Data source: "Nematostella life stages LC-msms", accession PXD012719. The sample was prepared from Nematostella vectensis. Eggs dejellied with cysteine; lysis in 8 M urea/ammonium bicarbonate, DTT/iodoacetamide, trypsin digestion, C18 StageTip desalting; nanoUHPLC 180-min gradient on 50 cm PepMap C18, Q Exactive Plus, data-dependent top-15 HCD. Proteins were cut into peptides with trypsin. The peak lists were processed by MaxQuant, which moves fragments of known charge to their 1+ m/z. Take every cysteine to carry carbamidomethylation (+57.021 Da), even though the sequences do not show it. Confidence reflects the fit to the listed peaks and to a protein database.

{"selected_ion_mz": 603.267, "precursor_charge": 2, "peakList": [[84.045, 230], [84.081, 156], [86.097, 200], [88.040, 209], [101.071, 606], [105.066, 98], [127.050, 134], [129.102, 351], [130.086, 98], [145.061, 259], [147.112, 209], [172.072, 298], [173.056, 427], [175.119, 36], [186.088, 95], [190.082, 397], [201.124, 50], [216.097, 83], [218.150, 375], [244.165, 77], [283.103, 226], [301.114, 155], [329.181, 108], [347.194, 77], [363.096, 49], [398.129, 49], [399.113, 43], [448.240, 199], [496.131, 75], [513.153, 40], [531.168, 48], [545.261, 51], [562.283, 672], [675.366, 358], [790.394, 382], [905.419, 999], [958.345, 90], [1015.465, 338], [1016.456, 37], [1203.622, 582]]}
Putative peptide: DGQDDINTEAK, near certain, 99%
PTMs: none; Elemental formula: C47H76N14O23; Calculated monoisotopic mass: 1204.5208 Da; Matched intensity: 80%; Cleavages seen: 9 of 10; From protein: 14-3-3 domain-containing protein (NEMVEDRAFT_v1g165473, A7S252); Species: Nematostella vectensis; Neutral mass: 1204.519 Da; Residues whose order the peaks leave open: D1-G2
Peaks accounted for:
y1+ 147.11
y2+ 218.15
y3+ 347.19
y4+ 448.24
y5+ 562.28
y6+ 675.37
y7+ 790.39
y8+ 905.42
b2+ 173.06
b3+ 301.11
b5+ 531.17
y1-H2O+ 129.10
y1-NH3+ 130.09
y2-NH3+ 201.12
y3-H2O+ 329.18
y5-NH3+ 545.26
y9-H2O+ 1015.47
y9-NH3+ 1016.46
b3-H2O+ 283.10
b4-H2O+ 398.13
b4-NH3+ 399.11
b5-H2O+ 513.15
a1+ 88.04
a2+ 145.06
internal GQ 186.09
internal NT 216.10
imm(E-H2O) 84.05
imm(K-NH3) 84.08
imm(L/I) 86.10
imm(Q) 101.07